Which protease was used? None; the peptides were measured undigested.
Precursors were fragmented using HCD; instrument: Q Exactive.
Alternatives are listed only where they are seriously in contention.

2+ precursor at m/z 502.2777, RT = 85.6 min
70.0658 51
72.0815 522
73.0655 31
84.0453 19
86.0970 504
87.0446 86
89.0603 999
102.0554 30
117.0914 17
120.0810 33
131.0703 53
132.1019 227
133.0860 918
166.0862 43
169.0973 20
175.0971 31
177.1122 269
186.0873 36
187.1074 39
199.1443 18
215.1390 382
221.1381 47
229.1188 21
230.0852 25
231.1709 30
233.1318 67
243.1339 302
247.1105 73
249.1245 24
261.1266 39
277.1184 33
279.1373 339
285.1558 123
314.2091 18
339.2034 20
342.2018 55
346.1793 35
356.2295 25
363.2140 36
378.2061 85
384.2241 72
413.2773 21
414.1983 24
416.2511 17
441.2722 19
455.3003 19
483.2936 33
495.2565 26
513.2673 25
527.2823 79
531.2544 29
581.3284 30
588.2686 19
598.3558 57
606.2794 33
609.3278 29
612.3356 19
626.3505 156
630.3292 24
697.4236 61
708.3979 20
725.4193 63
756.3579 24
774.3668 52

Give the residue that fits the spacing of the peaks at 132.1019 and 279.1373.
Gap of 147.0354 observed, consistent with residue mass 147.0354 for methionine (M) with oxidation.

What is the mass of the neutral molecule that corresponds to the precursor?
The expression (m/z − 1.00728) × 2 evaluates to 1002.541 Da.

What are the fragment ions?
132.1019 y1 +L
279.1373 y2 +M[Oxidation]
378.2061 y3 +V
243.1339 b2 +LE
342.2018 b3 +V
527.2823 b5 +GQ
626.3505 b6 +V
725.4193 b7 +V
261.1266 y2-H2O
413.2773 y4-CH4SO
609.3278 b6-NH3
708.3979 b7-NH3
215.1390 a2
314.2091 a3
598.3558 a6
697.4236 a7
186.0873 GQ internal
199.1443 VV internal
229.1188 EV internal
247.1105 VM[Oxidation] internal
285.1558 VGQ internal
346.1793 VVM[Oxidation] internal
384.2241 VGQV internal
414.1983 EVGQ internal
72.0815 V immonium
84.0453 E-H2O immonium
86.0970 L/I immonium
102.0554 E immonium

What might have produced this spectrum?
LEVGQVVM[Oxidation]L
Confidence: 0.99

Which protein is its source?
E3 ubiquitin-protein ligase UHRF1 (UHRF1, Q96T88), residues 217 to 225.

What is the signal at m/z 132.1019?
The ion observed at m/z 132.1019 is y1. It represents the last residue (L), charge 1+.

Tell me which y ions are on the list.
y1, y2 and y3.